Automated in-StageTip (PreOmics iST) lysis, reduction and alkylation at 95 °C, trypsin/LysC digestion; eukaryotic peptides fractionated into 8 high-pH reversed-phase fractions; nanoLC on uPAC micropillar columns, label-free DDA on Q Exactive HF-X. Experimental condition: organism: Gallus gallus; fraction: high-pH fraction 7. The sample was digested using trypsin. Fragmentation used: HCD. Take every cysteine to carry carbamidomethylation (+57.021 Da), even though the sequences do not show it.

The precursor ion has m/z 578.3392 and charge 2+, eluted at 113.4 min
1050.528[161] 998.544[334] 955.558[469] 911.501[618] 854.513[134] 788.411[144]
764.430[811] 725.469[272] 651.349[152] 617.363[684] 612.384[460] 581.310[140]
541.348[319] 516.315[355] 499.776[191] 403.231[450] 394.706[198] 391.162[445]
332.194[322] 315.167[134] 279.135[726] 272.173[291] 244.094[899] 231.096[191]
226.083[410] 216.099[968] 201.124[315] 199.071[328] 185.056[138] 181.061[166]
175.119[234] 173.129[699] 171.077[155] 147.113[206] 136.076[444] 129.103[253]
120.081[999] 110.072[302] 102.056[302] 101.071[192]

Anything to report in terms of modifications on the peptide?
Nope.

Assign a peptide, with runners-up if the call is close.
TVTEIAGVIPR [very high]

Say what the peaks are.
175.119 y1+, 272.173 y2+, 541.348 y5+, 612.384 y6+, 725.469 y7+, 854.513 y8+, 955.558 y9+, 201.124 b2+, 173.129 a2+, 102.056 immonium E
Looks chimeric with: NEFFTLANAK, 2+, precursor 577.80. Ions: 147.113 y1+, 244.094 b2+, 332.194 y3+, 391.162 b3+, 403.231 y4+, 516.315 y5+, 617.363 y6+, 764.430 y7+, 911.501 y8+